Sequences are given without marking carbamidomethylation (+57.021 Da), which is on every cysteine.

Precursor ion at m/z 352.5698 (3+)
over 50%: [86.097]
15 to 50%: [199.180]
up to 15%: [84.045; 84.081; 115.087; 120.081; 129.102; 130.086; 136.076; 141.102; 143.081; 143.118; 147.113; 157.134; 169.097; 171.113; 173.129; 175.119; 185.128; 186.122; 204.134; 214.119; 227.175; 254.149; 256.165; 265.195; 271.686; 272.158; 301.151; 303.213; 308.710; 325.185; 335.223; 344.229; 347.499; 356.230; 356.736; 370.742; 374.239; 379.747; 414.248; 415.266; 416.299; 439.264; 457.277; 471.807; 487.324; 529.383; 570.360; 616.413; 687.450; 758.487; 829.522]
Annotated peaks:
* 84.081 = imm(K-NH3)
* 86.097 = imm(L/I)
* 115.087 = internal-AA-CO
* 143.081 = internal-AA
* 157.134 = internal-IA-CO
* 175.119 = y1
* 185.128 = internal-IA
* 199.180 = a2
* 214.119 = internal-AAA
* 227.175 = b2
* 254.149 = internal-ASL-H2O
* 256.165 = internal-IAA
* 265.195 = y4(2+)
* 272.158 = internal-ASL
* 301.151 = internal-AAAS
* 303.213 = y2
* 308.710 = y5(2+)
* 335.223 = y6-H2O(2+)
* 344.229 = y6(2+)
* 370.742 = y7-H2O(2+)
* 379.747 = y7(2+)
* 415.266 = y8(2+)
* 416.299 = y3
* 471.807 = y9(2+)
* 529.383 = y4
* 616.413 = y5
* 687.450 = y6
* 758.487 = y7
* 829.522 = y8
Peptide call: IIAAASLLKR (99%)
Modified residues: none | Molecular formula: C48H90N14O12 | Theoretical neutral mass: 1054.6863 Da | Precursor error: +1.2 ppm | Bond coverage: 9 of 9

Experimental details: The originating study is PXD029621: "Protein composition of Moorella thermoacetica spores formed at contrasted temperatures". Biological source: Moorella thermoacetica ATCC 39073. Sample conditions: strain: ATCC 39073; material: spores; treatment: sporulation at 55 °C; medium: meat liver agar; extract: total spore protein extract. The proteins underwent trypsin digestion. Instrument: Exactive Plus, HCD.